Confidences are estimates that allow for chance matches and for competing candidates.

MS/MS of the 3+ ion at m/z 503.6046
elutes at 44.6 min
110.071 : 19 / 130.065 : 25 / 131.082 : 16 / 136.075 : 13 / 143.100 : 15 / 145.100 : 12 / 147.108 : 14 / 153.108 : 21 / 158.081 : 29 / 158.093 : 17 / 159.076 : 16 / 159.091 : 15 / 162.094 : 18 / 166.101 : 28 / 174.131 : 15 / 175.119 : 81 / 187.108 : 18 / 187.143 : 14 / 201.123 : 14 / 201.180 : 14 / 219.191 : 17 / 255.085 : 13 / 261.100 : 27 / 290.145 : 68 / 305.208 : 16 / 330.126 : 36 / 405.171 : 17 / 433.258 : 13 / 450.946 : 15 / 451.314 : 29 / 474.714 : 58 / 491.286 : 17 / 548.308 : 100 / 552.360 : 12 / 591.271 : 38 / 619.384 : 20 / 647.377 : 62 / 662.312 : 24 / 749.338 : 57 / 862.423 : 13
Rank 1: (+304.21)-WGVISASVDDR
Est. probability: 99%
Next best: none in contention
PTMs: an iTRAQ 8-plex tag on the N-terminus | Elemental formula: C59[13C]7H105N18[15N]O21 | Calculated monoisotopic mass: 1507.7938 Da | Precursor error: -1.2 ppm | Explained intensity: 59% | Bonds covered: 9 of 10 | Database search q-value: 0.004 | Neutral mass: 1507.792 Da | Order not shown by the fragments: S7-V8
Peak identities:
110.071 : 19 (none) / 130.065 : 25 (none) / 131.082 : 16 (int. SA-CO) / 136.075 : 13 (none) / 143.100 : 15 (none) / 145.100 : 12 (none) / 147.108 : 14 (none) / 153.108 : 21 (none) / 158.081 : 29 (none) / 158.093 : 17 (y(1)-NH3) / 159.076 : 16 (int. SA) / 159.091 : 15 (W immonium) / 162.094 : 18 (none) / 166.101 : 28 (none) / 174.131 : 15 (none) / 175.119 : 81 (y(1)) / 187.108 : 18 (int. SV) / 187.143 : 14 (none) / 201.123 : 14 (int. IS) / 201.180 : 14 (none) / 219.191 : 17 (none) / 255.085 : 13 (none) / 261.100 : 27 (none) / 290.145 : 68 (y(2)) / 305.208 : 16 (none) / 330.126 : 36 (int. VDD) / 405.171 : 17 (y(3)) / 433.258 : 13 (none) / 450.946 : 15 (none) / 451.314 : 29 (none) / 474.714 : 58 (none) / 491.286 : 17 (b(1)) / 548.308 : 100 (b(2)) / 552.360 : 12 (none) / 591.271 : 38 (y(5)) / 619.384 : 20 (a(3)) / 647.377 : 62 (b(3)) / 662.312 : 24 (y(6)) / 749.338 : 57 (y(7)) / 862.423 : 13 (y(8))

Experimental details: Proteins were digested with trypsin. MS used: Q Exactive.